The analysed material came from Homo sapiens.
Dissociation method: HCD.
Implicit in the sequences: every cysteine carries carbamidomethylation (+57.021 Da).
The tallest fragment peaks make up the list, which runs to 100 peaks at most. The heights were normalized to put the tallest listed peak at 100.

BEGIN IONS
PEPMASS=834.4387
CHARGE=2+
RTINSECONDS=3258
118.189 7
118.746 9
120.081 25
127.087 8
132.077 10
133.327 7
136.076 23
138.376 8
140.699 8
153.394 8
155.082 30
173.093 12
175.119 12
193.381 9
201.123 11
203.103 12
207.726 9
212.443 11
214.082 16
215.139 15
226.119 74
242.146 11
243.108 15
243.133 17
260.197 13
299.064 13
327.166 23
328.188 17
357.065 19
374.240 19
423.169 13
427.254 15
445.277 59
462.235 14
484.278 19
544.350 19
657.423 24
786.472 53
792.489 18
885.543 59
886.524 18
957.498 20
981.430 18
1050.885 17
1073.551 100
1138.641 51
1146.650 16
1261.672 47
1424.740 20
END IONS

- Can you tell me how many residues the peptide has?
  Length: 15 residues.

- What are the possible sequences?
  ATAYDNFVELVANLK (prob. 0.99)

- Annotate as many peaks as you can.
  imm(F) at 120.081, imm(Y) at 136.076, b2-H2O at 155.082, b2 at 173.093, EL-CO internal at 215.139, b3-H2O at 226.119, EL internal at 243.133, y2 at 260.197, y3 at 374.240, y4 at 445.277, y5 at 544.350, y6 at 657.423, y7 at 786.472, y8 at 885.543, y10 at 1146.650, y11 at 1261.672, y12 at 1424.740